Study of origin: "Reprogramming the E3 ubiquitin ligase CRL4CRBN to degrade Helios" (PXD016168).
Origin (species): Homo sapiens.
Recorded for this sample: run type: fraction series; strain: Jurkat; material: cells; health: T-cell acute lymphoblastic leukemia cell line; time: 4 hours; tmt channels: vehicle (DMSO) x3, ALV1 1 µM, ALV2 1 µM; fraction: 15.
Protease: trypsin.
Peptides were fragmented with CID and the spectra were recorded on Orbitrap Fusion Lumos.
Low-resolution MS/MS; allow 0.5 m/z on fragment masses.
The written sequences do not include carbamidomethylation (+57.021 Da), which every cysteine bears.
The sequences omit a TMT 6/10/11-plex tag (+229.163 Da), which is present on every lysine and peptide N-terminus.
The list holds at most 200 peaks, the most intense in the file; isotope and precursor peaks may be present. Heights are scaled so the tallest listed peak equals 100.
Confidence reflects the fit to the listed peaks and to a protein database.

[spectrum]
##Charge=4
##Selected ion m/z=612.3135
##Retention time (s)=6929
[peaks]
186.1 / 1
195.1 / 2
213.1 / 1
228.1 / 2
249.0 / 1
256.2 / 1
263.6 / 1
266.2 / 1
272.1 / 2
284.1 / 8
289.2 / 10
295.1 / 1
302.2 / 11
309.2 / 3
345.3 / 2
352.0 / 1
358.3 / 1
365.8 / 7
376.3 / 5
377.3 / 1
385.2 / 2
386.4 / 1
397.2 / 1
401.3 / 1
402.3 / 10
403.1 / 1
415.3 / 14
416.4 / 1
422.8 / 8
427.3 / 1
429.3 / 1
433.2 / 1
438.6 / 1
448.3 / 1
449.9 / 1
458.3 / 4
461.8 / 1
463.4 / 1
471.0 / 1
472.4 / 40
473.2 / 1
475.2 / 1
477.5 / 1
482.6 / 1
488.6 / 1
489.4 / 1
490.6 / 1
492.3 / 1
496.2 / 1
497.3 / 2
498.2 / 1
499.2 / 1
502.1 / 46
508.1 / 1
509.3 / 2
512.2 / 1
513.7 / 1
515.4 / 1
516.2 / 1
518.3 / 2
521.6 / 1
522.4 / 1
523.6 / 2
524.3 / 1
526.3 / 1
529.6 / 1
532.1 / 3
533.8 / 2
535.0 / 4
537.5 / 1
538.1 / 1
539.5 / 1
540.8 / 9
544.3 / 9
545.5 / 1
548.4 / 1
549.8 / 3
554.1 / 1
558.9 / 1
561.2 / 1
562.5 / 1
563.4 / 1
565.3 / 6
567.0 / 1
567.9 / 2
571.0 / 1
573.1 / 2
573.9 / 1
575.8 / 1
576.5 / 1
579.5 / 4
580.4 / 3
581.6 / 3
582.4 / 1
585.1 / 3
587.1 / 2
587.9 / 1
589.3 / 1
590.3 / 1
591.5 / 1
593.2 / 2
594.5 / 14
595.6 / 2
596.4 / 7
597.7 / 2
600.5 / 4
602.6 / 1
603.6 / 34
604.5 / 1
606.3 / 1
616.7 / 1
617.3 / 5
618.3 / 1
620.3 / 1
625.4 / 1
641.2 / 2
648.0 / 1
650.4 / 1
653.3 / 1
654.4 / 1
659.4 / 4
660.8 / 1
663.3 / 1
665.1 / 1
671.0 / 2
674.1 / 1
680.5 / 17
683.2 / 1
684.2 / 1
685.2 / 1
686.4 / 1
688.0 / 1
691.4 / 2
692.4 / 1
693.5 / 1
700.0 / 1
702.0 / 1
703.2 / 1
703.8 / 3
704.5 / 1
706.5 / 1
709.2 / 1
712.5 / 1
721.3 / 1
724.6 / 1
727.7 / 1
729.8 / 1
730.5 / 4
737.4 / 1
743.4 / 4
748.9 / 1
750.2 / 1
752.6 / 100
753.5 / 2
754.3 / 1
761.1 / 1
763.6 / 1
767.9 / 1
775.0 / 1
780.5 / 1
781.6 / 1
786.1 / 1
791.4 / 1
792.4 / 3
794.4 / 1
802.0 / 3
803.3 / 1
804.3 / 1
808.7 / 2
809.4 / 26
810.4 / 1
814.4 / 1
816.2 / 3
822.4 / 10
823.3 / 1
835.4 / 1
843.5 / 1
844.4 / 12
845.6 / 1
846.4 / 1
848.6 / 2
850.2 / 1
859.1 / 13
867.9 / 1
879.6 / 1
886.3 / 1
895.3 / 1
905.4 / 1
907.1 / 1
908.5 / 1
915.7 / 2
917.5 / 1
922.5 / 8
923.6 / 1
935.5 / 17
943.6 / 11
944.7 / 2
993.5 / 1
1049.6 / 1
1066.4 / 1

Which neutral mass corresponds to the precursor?
First m/z − 1.00728, then × 4: 2445.225 Da.

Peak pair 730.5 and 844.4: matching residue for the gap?
For a gap of 113.9, the match is asparagine (N), with residue mass 114.0.

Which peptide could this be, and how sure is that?
QCVINVPSLCGMDHTEK
Confidence: firm, 99%
Alternative assignments: -

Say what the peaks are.
376.3 = y1, 743.4 = y4, 603.6 = y8²⁺, 703.8 = y10²⁺, 752.6 = y11²⁺, 502.1 = y11³⁺, 802.0 = y12²⁺, 859.1 = y13²⁺, 518.3 = b2, 617.3 = b3, 730.5 = b4, 844.4 = b5, 422.8 = b5²⁺, 943.6 = b6, 472.4 = b6²⁺, 377.3 = y1 13C, 618.3 = b3 13C, 845.6 = b5 13C, 944.7 = b6 13C

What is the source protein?
Protein kinase C alpha type (PRKCA, P17252), residues 142 to 158.

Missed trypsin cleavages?
No missed sites.

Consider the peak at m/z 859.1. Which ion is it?
The signal at m/z 859.1 corresponds to y13²⁺, namely the last 13 residues (NVPSLCGMDHTEK), charge 2+.

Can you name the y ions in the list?
y1, y4, y8, y10, y11, y12 and y13.